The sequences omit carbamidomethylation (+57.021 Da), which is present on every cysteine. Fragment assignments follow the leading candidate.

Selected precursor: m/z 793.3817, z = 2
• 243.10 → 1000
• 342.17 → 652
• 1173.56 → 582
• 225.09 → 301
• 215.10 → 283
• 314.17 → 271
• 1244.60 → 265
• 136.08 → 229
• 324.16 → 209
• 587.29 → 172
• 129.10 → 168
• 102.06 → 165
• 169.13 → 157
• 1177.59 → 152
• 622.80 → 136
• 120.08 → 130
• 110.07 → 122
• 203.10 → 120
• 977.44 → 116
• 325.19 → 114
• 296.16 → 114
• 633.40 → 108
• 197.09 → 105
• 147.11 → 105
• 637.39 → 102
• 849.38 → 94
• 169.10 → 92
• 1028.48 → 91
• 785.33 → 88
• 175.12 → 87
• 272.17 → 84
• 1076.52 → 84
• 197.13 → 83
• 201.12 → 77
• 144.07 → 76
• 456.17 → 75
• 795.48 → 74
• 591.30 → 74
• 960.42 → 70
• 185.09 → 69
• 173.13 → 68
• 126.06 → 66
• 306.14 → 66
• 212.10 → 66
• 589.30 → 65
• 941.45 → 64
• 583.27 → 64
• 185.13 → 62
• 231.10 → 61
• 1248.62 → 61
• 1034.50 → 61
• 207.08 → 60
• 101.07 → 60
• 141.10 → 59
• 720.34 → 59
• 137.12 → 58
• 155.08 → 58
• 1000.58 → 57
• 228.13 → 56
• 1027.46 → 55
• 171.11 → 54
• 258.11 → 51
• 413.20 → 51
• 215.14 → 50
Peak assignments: 147.11: y1+; 591.30: y5+; 720.34: y6+; 849.38: y7+; 977.44: y8+; 1076.52: y9+; 1173.56: y10+; 587.29: y10++; 1244.60: y11+; 622.80: y11++; 243.10: b2+; 342.17: b3+; 413.20: b4+; 129.10: y1-H2O+; 960.42: y8-NH3+; 225.09: b2-H2O+; 324.16: b3-H2O+; 144.07: a1+; 215.10: a2+; 314.17: a3+; 141.10: internal AP-CO; 169.10: internal AP; 169.13: internal PV-CO; 171.11: internal AV; 197.13: internal PV; 228.13: internal VQ; 258.11: internal QE; 325.19: internal PVQ; 583.27: internal PVQEE; 101.07: Imm-Q; 102.06: Imm-E
Suggested sequence: [Acetyl]-EAVAPVQEESDLEK [firm, 99%]
Mods: acetylation on the N-terminus; Chemical formula: C67H108N16O28; Matched intensity: 67%; Source protein: Cytoplasmic dynein 1 intermediate chain 2 (DYNC1I2, Q13409); Location: 42-55; Neutral mass: 1584.749 Da

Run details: The analysed material came from Homo sapiens. Experimental condition: strain: SH-SY5Y; material: cells; genotype: tetracycline-inducible TrkA expression, induced; treatment: NGF, unstimulated control (SILAC mix); method: Q Exactive, triple SILAC labelling; extract: whole proteome, fractionated; silac time points: 0, 24, 48 h; fraction: F4. The protein sample was treated with trypsin for digestion. Acquired with HCD fragmentation.